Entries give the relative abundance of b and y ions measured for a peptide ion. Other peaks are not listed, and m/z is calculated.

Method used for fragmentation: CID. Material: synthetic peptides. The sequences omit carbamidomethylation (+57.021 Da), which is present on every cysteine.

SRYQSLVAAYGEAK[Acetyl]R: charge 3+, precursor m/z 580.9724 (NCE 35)
175.119 2 y_1
301.666 1 y_5^2
345.224 22 y_2
368.193 2 b_6^2
383.198 16 y_6^2
407.204 1 b_3
416.262 17 y_3
417.727 5 b_7^2
418.717 6 y_7^2
453.246 15 b_8^2
454.235 10 y_8^2
488.764 50 b_9^2
503.769 2 y_9^2
535.262 5 b_4
545.304 26 y_4
560.311 4 y_10^2
570.296 91 b_10^2
598.807 20 b_11^2
602.326 100 y_5
603.828 2 y_11^2
622.294 2 b_5
663.328 21 b_12^2
667.857 1 y_12^2
698.846 27 b_13^2
735.378 2 b_6
749.388 3 y_13^2
765.389 32 y_6
783.899 24 b_14^2
834.447 8 b_7
836.426 9 y_7
905.484 6 b_8
907.463 5 y_8
976.521 12 b_9
1139.584 1 b_10

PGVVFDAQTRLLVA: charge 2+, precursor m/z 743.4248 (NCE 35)
254.150 3 b_3
353.218 4 b_4
500.287 4 b_5
536.283 11 b_10^2
571.393 5 y_5
592.825 49 b_11^2
615.314 9 b_6
616.854 3 y_11^2
649.367 95 b_12^2
666.388 1 y_12^2
672.440 7 y_6
686.351 3 b_7
698.901 100 b_13^2
800.499 3 y_7
814.409 3 b_8
871.536 9 y_8
915.457 2 b_9
986.563 7 y_9
1071.558 5 b_10
1133.631 8 y_10
1184.642 4 b_11
1232.700 3 y_11
1297.726 4 b_12

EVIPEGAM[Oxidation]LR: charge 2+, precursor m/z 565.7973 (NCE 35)
229.118 15 b_2
342.202 17 b_3
395.200 100 y_7^2
435.238 2 y_3
451.742 15 y_8^2
692.340 1 y_6
789.392 80 y_7
902.476 4 y_8

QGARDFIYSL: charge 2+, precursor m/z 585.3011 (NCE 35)
219.134 35 y_2
382.197 43 y_3
394.706 4 b_7^2
413.226 4 b_4
476.238 37 b_8^2
495.281 4 y_4
519.754 100 b_9^2
521.272 2 y_9^2
528.253 16 b_5
642.350 6 y_5
675.321 8 b_6
757.377 1 y_6
788.405 79 b_7
951.468 61 b_8
984.515 1 y_8
1038.500 5 b_9

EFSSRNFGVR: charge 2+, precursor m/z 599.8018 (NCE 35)
175.119 8 y_1
274.187 2 y_2
277.118 3 b_2
296.664 2 y_5^2
331.209 9 y_3
364.150 1 b_3
374.714 1 y_6^2
418.230 4 y_7^2
461.746 7 y_8^2
478.277 10 y_4
535.281 100 y_9^2
592.320 21 y_5
607.283 3 b_5
721.326 3 b_6
748.421 2 y_6
835.453 2 y_7
868.395 4 b_7
922.485 2 y_8
925.416 4 b_8
1024.485 23 b_9

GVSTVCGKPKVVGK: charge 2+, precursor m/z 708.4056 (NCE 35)
204.134 7 y_2
303.203 28 y_3
402.271 10 y_4
444.245 10 b_5
486.787 14 y_9^2
507.774 7 b_10^2
530.366 3 y_5
536.321 17 y_10^2
557.308 7 b_11^2
586.845 45 y_11^2
604.276 17 b_6
606.842 17 b_12^2
627.419 69 y_6
630.361 79 y_12^2
635.353 17 b_13^2
661.297 7 b_7
679.895 7 y_13^2
755.514 10 y_7
789.392 17 b_8
812.535 41 y_8
886.445 3 b_9
972.566 100 y_9
1014.540 17 b_10
1071.634 21 y_10
1113.609 38 b_11
1172.682 10 y_11
1212.677 38 b_12
1259.714 7 y_12
1269.698 7 b_13

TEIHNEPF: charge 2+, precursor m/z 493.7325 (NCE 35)
166.086 2 y_1
231.098 18 b_2
263.139 100 y_2
344.182 3 b_3
362.667 6 b_6^2
392.182 4 y_3
411.193 62 b_7^2
443.209 2 y_7^2
481.241 6 b_4
595.283 7 b_5
643.283 6 y_5
724.326 89 b_6
756.367 34 y_6
821.379 2 b_7